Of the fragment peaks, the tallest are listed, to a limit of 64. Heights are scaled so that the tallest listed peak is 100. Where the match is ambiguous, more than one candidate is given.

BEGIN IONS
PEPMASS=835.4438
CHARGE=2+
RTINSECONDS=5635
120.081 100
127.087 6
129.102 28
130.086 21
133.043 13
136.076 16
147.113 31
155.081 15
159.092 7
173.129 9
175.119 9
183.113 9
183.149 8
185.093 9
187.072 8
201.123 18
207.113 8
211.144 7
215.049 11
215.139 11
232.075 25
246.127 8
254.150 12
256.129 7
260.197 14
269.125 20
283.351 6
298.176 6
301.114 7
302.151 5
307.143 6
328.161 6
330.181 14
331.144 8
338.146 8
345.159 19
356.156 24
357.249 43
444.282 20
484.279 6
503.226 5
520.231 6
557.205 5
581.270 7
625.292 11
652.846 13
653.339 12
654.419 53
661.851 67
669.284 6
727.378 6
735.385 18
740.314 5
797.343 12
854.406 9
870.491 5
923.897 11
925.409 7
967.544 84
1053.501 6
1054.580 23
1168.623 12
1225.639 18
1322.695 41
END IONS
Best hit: ISFPGNSPSEPLSPLK
Probability: 0.99
Mods: none
Formula: C76H120N18O24
Calculated monoisotopic mass: 1668.8723 Da
Error: +0.5 ppm
Share of listed intensity explained: 72%
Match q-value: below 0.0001
Species: Dicentrarchus labrax
Stretches of unproven order: I1-S2, S9-E10, P11-L12
Fragment annotation: y1 at 147.11; y2 at 260.20; y3 at 357.25; y4 at 444.28; y6 at 654.42; y8 at 870.49; y9 at 967.54; y9²⁺ at 484.28; y10 at 1054.58; y11 at 1168.62; y12 at 1225.64; y13 at 1322.70; y13²⁺ at 661.85; y14²⁺ at 735.39; b2 at 201.12; y1-H2O at 129.10; y1-NH3 at 130.09; y13-H2O²⁺ at 652.85; y13-NH3²⁺ at 653.34; b2-H2O at 183.11; b3-H2O at 330.18; a2 at 173.13; int. PG-CO at 127.09; int. PG at 155.08; int. PL-CO at 183.15; int. SP at 185.09; int. PL at 211.14; int. PGN at 269.13; int. PLS at 298.18; int. FPG at 302.15; int. PGNS at 356.16; imm(F) at 120.08
Likely interfering peptide: AC(cam)LISLGYDVENDKQGDSEFSR, charge 3, m/z 835.05; its peaks: y1 at 175.12; b2 at 232.08; b3 at 345.16; y5 at 625.29; y7 at 797.34; y9 at 1053.50

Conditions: Sample from Dicentrarchus labrax. Conditions of this sample: material: liver; time: 85 days of feeding. Digestion protease: trypsin. Tandem mass spectra were obtained on Q Exactive.